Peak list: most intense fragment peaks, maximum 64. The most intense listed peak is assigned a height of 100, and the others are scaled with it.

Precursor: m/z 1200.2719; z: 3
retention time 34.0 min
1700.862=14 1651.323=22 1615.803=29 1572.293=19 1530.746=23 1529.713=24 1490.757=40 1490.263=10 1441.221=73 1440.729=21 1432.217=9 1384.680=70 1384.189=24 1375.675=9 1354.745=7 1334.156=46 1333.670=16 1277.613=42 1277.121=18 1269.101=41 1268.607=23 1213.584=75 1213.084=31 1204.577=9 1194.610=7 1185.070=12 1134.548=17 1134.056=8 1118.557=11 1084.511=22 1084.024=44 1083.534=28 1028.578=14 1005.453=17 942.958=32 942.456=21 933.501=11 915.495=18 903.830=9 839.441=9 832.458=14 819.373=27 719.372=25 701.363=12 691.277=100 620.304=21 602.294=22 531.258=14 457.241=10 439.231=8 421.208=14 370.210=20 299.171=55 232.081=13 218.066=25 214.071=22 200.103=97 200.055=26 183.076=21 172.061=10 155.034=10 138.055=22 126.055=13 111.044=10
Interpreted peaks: {"y6": 691.28, "y7 +K": 819.37, "y8 +W": 1005.45, "y9 +I": 1118.56, "y13": 1529.71, "y16 2+ +PKE": 942.46, "y19 2+ +PAN": 1083.53, "y20 2+ +T": 1134.06, "y22 2+ +GT": 1213.08, "y23 2+ +Q": 1277.12, "y24 2+ +L": 1333.67, "y25 2+ +T": 1384.19, "y26 2+ +L": 1440.73, "y27 2+ +V": 1490.26, "b2 +AQ": 200.10, "b3 +V": 299.17, "b4 +A": 370.21, "b5 +S": 457.24, "b6 +Y": 620.30, "b7 +V": 719.37, "b8 +L": 832.46, "b9 +T": 933.50, "y22-NH3 2+": 1204.58, "y23-NH3 2+": 1268.61, "y25-NH3 2+": 1375.68, "y26-NH3 2+": 1432.22, "b2-NH3": 183.08, "b5-H2O": 439.23, "b6-H2O": 602.29, "b7-H2O": 701.36, "b9-H2O": 915.50, "b10-H2O": 1028.58, "precursor-NH3 3+": 1194.61, "internal-VASY": 421.21, "y16 2+ isotope": 942.96, "y20 2+ isotope": 1134.55, "y22 2+ isotope": 1213.58, "y23-NH3 2+ isotope": 1269.10, "y23 2+ isotope": 1277.61, "y25 2+ isotope": 1384.68}
Shortlist:
- AQVASYVLTLQGTTPANPKEPQGEIWKPESTEE [confident, 99%]
Modified residues: none; Elemental formula: C159H248N40O55; Explained intensity: 66%; Bond coverage: 18 of 32; From protein: Cytochrome c class I (Celly_2052, F0RE99); Protein's organism: Cellulophaga lytica

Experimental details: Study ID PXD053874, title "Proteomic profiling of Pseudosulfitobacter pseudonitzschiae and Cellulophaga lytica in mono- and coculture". The study's record names Cellulophaga lytica and Pseudosulfitobacter pseudonitzschiae. The peptides result from digestion with trypsin. Data were collected with HCD fragmentation on Orbitrap Exploris 480.